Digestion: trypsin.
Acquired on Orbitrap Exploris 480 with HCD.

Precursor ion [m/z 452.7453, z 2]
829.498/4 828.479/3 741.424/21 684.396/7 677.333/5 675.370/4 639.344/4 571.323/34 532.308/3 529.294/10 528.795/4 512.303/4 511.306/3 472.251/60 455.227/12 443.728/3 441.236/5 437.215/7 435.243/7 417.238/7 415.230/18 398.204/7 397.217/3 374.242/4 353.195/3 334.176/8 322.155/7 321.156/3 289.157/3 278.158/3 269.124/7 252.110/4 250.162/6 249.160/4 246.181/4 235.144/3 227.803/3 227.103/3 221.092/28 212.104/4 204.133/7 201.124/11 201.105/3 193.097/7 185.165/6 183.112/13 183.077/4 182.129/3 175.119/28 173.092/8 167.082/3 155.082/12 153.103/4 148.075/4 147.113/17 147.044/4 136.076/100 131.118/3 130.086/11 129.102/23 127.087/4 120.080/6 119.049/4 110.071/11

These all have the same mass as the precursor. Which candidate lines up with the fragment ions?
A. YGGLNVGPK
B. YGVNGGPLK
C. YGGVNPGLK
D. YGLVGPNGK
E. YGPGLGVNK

Option D, YGLVGPNGK. The matched b and y ions number 4 for A, 4 for B, 4 for C, 9 for D and 5 for E.

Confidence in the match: 0.99
What each peak is: {"int. GP-CO": 127.087, "y1-H2O": 129.102, "y1-NH3": 130.086, "immonium Y": 136.076, "y1": 147.113, "int. GP": 155.082, "a2": 193.097, "y2": 204.133, "int. PN": 212.104, "b2": 221.092, "int. GPN": 269.124, "b3": 334.176, "y4-H2O": 397.217, "y4-NH3": 398.204, "y4": 415.230, "y5-NH3": 455.227, "y5": 472.251, "y6": 571.323, "y7": 684.396, "y8": 741.424}